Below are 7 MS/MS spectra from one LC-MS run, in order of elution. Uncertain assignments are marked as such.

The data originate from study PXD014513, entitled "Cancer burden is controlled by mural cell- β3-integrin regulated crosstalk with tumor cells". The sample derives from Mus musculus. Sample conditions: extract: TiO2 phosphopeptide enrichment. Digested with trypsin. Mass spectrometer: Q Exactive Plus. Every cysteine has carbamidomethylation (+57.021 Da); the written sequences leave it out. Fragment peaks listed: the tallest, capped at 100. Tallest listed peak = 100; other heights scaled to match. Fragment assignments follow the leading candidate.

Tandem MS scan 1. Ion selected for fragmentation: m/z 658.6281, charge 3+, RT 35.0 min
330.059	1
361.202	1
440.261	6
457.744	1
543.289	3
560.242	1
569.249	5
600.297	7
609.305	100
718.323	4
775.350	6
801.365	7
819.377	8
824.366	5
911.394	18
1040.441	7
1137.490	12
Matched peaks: 824.366 y8 | 911.394 y9 | 1040.441 y10 | 1137.490 y11 | 569.249 y11^2+ | 560.242 y11-H2O^2+ | 440.261 b4-H3PO4 | 718.323 b6-H2O | 819.377 b7-H2O
Peptide matches:
1. SRLT(ph)PTTPESSSTGTEDK (prob. 0.65)
2. S(ph)RLTPTTPESSSTGTEDK (prob. 0.25)
Source protein: Sequestosome-1 (Sqstm1, Q64337)
Species: Mus musculus

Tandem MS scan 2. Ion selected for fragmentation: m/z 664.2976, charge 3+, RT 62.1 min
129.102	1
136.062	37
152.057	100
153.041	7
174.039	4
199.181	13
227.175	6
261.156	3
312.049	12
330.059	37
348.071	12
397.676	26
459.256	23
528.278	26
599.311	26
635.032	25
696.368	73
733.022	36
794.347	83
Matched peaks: 261.156 y2 | 459.256 y4 | 794.347 y7 | 397.676 y7^2+ | 227.175 b2 | 129.102 y1-H2O | 528.278 y5-H3PO4 | 696.368 y7-H3PO4 | 199.181 a2
Peptide matches:
1. ILDTSS(ph)LTQSAPAS(ph)PTNK (prob. 0.20)
2. ILDTSSLT(ph)QSAPAS(ph)PTNK (prob. 0.20)
3. ILDTS(ph)SLTQSAPAS(ph)PTNK (prob. 0.20)
4. ILDTSSLTQS(ph)APAS(ph)PTNK (prob. 0.15)

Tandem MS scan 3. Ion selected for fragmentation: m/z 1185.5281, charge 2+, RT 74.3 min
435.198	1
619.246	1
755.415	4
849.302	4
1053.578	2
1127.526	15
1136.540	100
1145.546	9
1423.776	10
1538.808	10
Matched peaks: 755.415 y7 | 1053.578 y10 | 1423.776 y13 | 1538.808 y14 | 435.198 b3 | 619.246 b5-H3PO4 | 849.302 b7-H3PO4 | 1136.540 p-H3PO4^2+
Peptide matches:
1. RYDS(ph)DDDLAWNIAPQGLQGR (prob. 0.90)
Elemental formula: C98H149N30O37P
Source protein: Integral membrane protein GPR137B (Q8C7F6)
Species: Mus musculus
Order not shown by the fragments: R1-D3, S4-D6, L8-W10, N11-A13, P14-R20

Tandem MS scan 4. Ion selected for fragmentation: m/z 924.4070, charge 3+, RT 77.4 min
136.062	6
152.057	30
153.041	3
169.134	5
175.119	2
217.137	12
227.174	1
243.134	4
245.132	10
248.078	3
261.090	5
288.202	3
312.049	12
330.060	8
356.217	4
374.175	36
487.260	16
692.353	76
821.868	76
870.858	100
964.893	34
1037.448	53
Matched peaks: 175.119 y1 | 288.202 y2 | 692.353 y5 | 870.858 y14^2+ | 964.893 y16^2+ | 245.132 b2 | 374.175 b3 | 487.260 b4 | 821.868 y14-H3PO4^2+ | 1037.448 y18-H3PO4^2+ | 217.137 a2 | 227.174 internal-LL | 243.134 internal-EL | 261.090 internal-ME | 356.217 internal-ELL
Peptide matches:
1. LMELLNETSPSSQETHDS(ph)PFCLR (prob. 0.65)
2. LMELLNETSPSS(ph)QETHDSPFCLR (prob. 0.10)
3. LMELLNETSPS(ph)SQETHDSPFCLR (prob. 0.05)
4. LMELLNETSPSSQET(ph)HDSPFCLR (prob. 0.05)

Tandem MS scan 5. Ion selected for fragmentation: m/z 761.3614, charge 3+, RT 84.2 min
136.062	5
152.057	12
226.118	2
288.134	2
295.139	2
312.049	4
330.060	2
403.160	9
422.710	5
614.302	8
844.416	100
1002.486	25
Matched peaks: 844.416 y8 | 422.710 y8^2+ | 1002.486 y10 | 614.302 y12^2+ | 288.134 b3-H3PO4 | 403.160 b4-H3PO4 | 226.118 internal-PQ
Peptide matches:
1. S(ph)FADIGILASPQSAPGNLDNSK (prob. 0.40)
2. SFADIGILAS(ph)PQSAPGNLDNSK (prob. 0.20)

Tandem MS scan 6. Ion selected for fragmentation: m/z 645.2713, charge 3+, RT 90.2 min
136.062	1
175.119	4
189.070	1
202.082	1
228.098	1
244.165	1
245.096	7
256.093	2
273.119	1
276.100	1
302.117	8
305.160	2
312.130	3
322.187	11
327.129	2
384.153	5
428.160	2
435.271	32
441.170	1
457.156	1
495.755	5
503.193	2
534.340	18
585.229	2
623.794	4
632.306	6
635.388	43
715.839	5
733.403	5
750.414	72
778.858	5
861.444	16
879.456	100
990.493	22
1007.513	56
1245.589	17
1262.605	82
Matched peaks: 175.119 y1 | 322.187 y2 | 435.271 y3 | 534.340 y4 | 635.388 y5 | 750.414 y6 | 879.456 y7 | 1007.513 y8 | 245.096 b2 | 302.117 b3 | 503.193 b6 | 305.160 y2-NH3 | 861.444 y7-H2O | 990.493 y8-NH3 | 1262.605 y11-H3PO4 | 428.160 b5-H2O | 189.070 internal-MG | 202.082 internal-GSG | 273.119 internal-SGGA | 276.100 internal-MGS
Peptide matches:
1. (ac)-AMGSGGAGS(ph)EQEDTVLFR (prob. 0.90)
2. (ac)-AMGS(ph)GGAGSEQEDTVLFR (prob. 0.05)
Elemental formula: C76H121N22O33PS
Source protein: Survival motor neuron protein (Smn1, P97801)
Species: Mus musculus
Order not shown by the fragments: A1-M2, S4-G6, A7-E10

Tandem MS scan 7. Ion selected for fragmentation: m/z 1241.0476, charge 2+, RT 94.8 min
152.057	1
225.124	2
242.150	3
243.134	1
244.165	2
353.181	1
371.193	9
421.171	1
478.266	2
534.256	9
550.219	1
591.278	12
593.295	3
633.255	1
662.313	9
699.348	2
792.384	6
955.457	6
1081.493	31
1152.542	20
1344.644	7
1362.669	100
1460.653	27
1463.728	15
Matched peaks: 244.165 y2 | 478.266 y4 | 593.295 y5 | 792.384 y8 | 955.457 y9 | 1460.653 y14 | 243.134 b2 | 371.193 b3 | 534.256 b4 | 591.278 b5 | 662.313 b6 | 1081.493 y11-H3PO4 | 1152.542 y12-H3PO4 | 1362.669 y14-H3PO4 | 1463.728 y15-H3PO4 | 225.124 b2-H2O | 353.181 b3-H2O | 242.150 internal-LQ | 421.171 internal-YGAE
Peptide matches:
1. (ac)-SLQYGAEETPLAGS(ph)YGAADSFPK (prob. 0.99)
Elemental formula: C107H158N25O41P
Source protein: Ras-related GTP-binding protein C (Rragc, Q99K70)
Species: Mus musculus
Order not shown by the fragments: S1-L2, E7-T9, P10-S14, G16-A18, S20-F21, P22-K23